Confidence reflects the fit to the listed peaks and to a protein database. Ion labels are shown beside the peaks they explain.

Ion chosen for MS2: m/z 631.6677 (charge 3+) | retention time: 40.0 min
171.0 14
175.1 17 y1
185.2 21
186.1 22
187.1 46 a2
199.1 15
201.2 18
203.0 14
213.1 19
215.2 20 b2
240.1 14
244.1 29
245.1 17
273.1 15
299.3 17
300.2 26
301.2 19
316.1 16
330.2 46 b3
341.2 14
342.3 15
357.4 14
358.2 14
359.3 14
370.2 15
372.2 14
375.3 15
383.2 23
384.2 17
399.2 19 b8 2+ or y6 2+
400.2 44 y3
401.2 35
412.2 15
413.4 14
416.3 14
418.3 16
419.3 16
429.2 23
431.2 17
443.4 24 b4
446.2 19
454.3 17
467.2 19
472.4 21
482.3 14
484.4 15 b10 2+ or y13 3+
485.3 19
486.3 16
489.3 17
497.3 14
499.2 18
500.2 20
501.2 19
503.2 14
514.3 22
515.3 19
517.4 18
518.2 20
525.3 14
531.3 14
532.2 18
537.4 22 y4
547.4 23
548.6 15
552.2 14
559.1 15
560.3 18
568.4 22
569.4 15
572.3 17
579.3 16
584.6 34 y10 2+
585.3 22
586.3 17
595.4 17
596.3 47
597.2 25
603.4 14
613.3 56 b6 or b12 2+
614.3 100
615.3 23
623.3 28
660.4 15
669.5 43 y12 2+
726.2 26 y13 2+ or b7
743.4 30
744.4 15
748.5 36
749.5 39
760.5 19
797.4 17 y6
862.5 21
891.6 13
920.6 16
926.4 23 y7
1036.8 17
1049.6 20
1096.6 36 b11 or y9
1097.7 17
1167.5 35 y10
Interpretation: TLDLIGLAGLEEMHPQR (very high)
Chemical formula: C82H137N23O26S | Calculated mass: 1891.9826 Da | Mass error: -0.7 ppm | Observed mass: 1891.981 Da

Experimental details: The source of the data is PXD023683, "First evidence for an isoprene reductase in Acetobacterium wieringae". Enzymatic digestion was performed using trypsin. The instrument was Orbitrap Fusion Lumos, and the fragmentation method was HCD. Fragment masses are of low resolution, good to about 0.5 m/z.